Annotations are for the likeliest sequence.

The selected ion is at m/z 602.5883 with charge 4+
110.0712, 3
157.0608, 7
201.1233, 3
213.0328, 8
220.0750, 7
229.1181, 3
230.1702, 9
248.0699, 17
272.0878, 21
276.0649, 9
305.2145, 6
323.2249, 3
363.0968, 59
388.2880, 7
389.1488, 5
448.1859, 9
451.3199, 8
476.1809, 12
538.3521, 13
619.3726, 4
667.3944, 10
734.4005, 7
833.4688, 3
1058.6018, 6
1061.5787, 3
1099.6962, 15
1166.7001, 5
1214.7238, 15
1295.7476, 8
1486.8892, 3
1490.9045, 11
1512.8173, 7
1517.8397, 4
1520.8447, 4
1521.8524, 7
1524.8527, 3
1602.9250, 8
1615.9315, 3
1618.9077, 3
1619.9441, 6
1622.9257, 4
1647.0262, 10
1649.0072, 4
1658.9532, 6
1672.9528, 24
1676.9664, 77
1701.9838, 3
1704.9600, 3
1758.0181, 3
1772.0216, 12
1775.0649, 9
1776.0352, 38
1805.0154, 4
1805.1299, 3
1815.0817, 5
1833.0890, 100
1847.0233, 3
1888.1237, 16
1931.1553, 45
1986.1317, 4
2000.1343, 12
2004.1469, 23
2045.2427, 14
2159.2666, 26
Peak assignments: 451.3199 -> y1, 538.3521 -> y2, 667.3944 -> y3, 1099.6962 -> y4, 1214.7238 -> y5, 1647.0262 -> y6, 1833.0890 -> y8, 2045.2427 -> y10, 248.0699 -> b2, 363.0968 -> b3, 476.1809 -> b4, 1815.0817 -> y8-H2O, 220.0750 -> a2, 448.1859 -> a4, 201.1233 -> internal-DL-CO, 229.1181 -> internal-DL, 276.0649 -> internal-C(+57.02)D, 389.1488 -> internal-C(+57.02)DL, 619.3726 -> internal-GEK(+304.21), 734.4005 -> internal-GEK(+304.21)D, 305.2145 -> intact tag
Candidate: SC(+57.02)DLVGEK(+304.21)DK(+304.21)ESK(+304.21)
Confidence in the match: near certain, 99%
Chemical formula: C84[13C]21H178N20[15N]6O34S
Mass error: -0.2 ppm
Explained intensity: 42%
Backbone bonds with an ion: 10 of 12
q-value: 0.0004
Species: Rattus norvegicus

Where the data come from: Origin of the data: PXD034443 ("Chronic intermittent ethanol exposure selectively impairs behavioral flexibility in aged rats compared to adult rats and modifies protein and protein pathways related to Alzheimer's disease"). Organism: Rattus norvegicus. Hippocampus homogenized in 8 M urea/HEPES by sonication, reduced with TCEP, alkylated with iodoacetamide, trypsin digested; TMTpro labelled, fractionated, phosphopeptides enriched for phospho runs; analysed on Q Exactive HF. Sample conditions: material: hippocampus; time: young adult (8 weeks old at start); tmt mix: ethanol gavage and water gavage rats; fraction: 21. Enzyme: trypsin. Source instrument: Q Exactive HF.